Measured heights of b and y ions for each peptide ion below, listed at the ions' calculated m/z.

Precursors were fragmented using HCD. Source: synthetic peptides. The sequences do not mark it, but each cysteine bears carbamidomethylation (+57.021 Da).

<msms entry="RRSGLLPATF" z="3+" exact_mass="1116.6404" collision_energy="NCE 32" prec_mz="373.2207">
<mz_array>157.108 166.086 229.135 267.134 285.677 313.210 342.219 390.746 426.264 457.263 476.788 570.347 683.431 780.484 851.521</mz_array>
<intensity_array>2 93 8 15 27 1 97 100 61 2 5 12 24 5 4</intensity_array>
<assignment>"b2++" "y1" "b4++" "y2" "b5++" "b2" "b6++" "b7++" "b8++" "b4" "b9++" "b5" "b6" "b7" "b8"</assignment>
</msms>

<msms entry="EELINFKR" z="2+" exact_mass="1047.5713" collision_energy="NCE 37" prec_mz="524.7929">
<mz_array>175.119 259.092 282.666 303.214 339.208 372.177 395.750 450.282 460.272 564.325 677.409 790.493 919.536</mz_array>
<intensity_array>31 44 4 9 8 8 7 21 2 100 64 44 5</intensity_array>
<assignment>"y1" "b2" "y4++" "y2" "y5++" "b3" "y6++" "y3" "y7++" "y4" "y5" "y6" "y7"</assignment>
</msms>

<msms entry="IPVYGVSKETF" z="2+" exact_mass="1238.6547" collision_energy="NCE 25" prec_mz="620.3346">
<mz_array>166.086 211.144 267.134 310.213 396.177 465.732 473.276 487.271 515.266 524.271 530.297 537.795 563.793 611.304 629.366 710.372 716.398 767.393 844.493 930.457 973.535 1029.525 1074.583 1126.578</mz_array>
<intensity_array>15 19 10 14 1 1 8 3 3 3 2 13 100 17 5 4 2 25 3 49 9 26 4 15</intensity_array>
<assignment>"y1" "b2" "y2" "b3" "y3" "y8++" "b4" "b9++" "y9++" "y4" "b5" "b10++" "y10++" "y5" "b6" "y6" "b7" "y7" "b8" "y8" "b9" "y9" "b10" "y10"</assignment>
</msms>

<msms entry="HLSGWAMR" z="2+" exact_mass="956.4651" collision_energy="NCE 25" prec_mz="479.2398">
<mz_array>175.119 251.150 338.182 377.197 563.276 581.283 620.297 652.320 707.329 783.361 820.413</mz_array>
<intensity_array>5 55 2 1 2 1 11 2 100 1 34</intensity_array>
<assignment>"y1" "b2" "b3" "y3" "y4" "b5" "y5" "b6" "y6" "b7" "y7"</assignment>
</msms>

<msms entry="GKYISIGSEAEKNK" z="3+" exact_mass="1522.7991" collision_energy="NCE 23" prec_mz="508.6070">
<mz_array>147.113 186.124 195.129 261.156 295.169 349.187 359.690 389.251 403.206 431.717 462.271 488.259 518.293 531.775 549.303 588.317 589.330 662.387 669.849 689.354 718.373 719.409 805.405 806.441 862.427 1062.543</mz_array>
<intensity_array>2 33 1 2 3 6 1 2 3 8 6 4 4 25 3 30 9 2 100 2 2 2 2 1 5 3</intensity_array>
<assignment>"y1" "b2" "y3++" "y2" "y5++" "b3" "y6++" "y3" "y7++" "y8++" "b4" "y9++" "y4" "y10++" "b5" "y11++" "y5" "b6" "y12++" "b13++" "y6" "b7" "y7" "b8" "y8" "y10"</assignment>
</msms>

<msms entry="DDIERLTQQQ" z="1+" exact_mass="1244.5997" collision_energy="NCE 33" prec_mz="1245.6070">
<mz_array>147.076 231.061 275.135 344.145 403.194 473.188 504.241 617.325 629.289 742.373 773.426 843.421 902.469 971.479 1015.553 1099.538 1130.580</mz_array>
<intensity_array>4 2 10 12 4 10 5 3 19 5 34 3 4 8 100 19 53</intensity_array>
<assignment>"y1" "b2" "y2" "b3" "y3" "b4" "y4" "y5" "b5" "b6" "y6" "b7" "y7" "b8" "y8" "b9" "y9"</assignment>
</msms>

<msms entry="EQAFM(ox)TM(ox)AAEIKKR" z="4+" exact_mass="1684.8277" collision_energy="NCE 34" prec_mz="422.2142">
<mz_array>175.119 216.158 258.108 272.700 303.214 329.146 337.221 355.202 372.740 408.259 431.309 453.237 476.214 481.776 532.300 544.393 605.818 623.249 673.436 679.352 744.473 815.510 962.545 1063.593</mz_array>
<intensity_array>81 7 15 65 53 19 11 3 44 100 72 6 13 42 37 50 16 2 44 2 34 46 4 2</intensity_array>
<assignment>"y1" "y3++" "b2" "y4++" "y2" "b3" "y5++" "y9+++" "y6++" "y7++" "y3" "y11+++" "b4" "y8++" "y9++" "y4" "y10++" "b5" "y5" "y11++" "y6" "y7" "y8" "y9"</assignment>
</msms>

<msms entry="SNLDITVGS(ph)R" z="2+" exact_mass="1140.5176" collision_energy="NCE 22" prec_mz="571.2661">
<mz_array>175.119 202.082 315.166 342.117 399.139 430.193 470.729 498.207 599.255 644.325 712.339 743.393 827.366 940.450</mz_array>
<intensity_array>5 89 34 6 19 55 11 19 100 10 42 6 81 47</intensity_array>
<assignment>"y1" "b2" "b3" "y2" "y3" "b4" "y8++" "y4" "y5" "b6" "y6" "b7" "y7" "y8"</assignment>
</msms>

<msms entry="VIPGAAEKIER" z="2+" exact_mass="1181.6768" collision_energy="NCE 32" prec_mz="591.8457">
<mz_array>175.119 213.160 408.732 417.246 437.243 485.769 542.311 545.341 674.383 745.420 816.457 873.479 970.532</mz_array>
<intensity_array>2 4 3 1 6 100 2 3 3 3 2 6 21</intensity_array>
<assignment>"y1" "b2" "y7++" "y3" "y8++" "y9++" "y10++" "y4" "y5" "y6" "y7" "y8" "y9"</assignment>
</msms>

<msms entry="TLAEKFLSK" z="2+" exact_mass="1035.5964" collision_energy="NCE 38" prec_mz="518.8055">
<mz_array>147.113 215.139 234.145 286.176 311.700 347.229 376.221 411.740 415.219 468.282 494.297 543.314 622.392 690.382 751.435 803.466 822.472 935.556</mz_array>
<intensity_array>24 57 34 11 2 25 4 17 4 14 41 2 31 5 24 3 100 5</intensity_array>
<assignment>"y1" "b2" "y2" "b3" "y5++" "y3" "y6++" "y7++" "b4" "y8++" "y4" "b5" "y5" "b6" "y6" "b7" "y7" "y8"</assignment>
</msms>

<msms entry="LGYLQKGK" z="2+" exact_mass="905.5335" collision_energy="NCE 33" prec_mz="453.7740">
<mz_array>147.113 171.113 204.134 287.190 332.229 334.176 368.721 397.232 447.260 460.288 573.372 736.435 760.435 793.457</mz_array>
<intensity_array>46 22 22 4 46 34 25 29 2 37 69 32 11 100</intensity_array>
<assignment>"y1" "b2" "y2" "y5++" "y3" "b3" "y6++" "y7++" "b4" "y4" "y5" "y6" "b7" "y7"</assignment>
</msms>